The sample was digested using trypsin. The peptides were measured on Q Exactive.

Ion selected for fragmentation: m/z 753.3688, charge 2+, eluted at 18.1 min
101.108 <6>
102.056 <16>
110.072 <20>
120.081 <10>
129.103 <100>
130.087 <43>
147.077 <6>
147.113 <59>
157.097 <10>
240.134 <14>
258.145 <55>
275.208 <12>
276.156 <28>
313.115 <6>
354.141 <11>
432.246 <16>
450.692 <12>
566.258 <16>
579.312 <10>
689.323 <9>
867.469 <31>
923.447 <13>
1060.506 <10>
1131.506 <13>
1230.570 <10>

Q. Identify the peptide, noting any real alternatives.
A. KTESHEQSFGVEK
Confidence in the match: confident

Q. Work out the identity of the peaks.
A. 101.11 [a1], 102.06 [imm(E)], 110.07 [imm(H)], 120.08 [imm(F)], 129.10 [y1-H2O], 130.09 [y1-NH3], 147.11 [y1], 157.10 [int GV], 258.15 [y2-H2O], 276.16 [y2], 354.14 [int ESH], 432.25 [y4], 566.26 [b10++], 579.31 [y5], 689.32 [y12++], 923.45 [y8], 1060.51 [y9], 1131.51 [b10], 1230.57 [b11]

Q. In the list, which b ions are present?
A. b10 and b11.

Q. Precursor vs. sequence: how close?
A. m/z (calc) = 753.3652; error = +4.8 ppm.

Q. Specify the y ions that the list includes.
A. y1, y2, y4, y5, y8, y9 and y12.

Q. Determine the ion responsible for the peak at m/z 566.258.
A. You are looking at b10++ at m/z 566.258, which corresponds to the first 10 residues (KTESHEQSFG), charge 2+.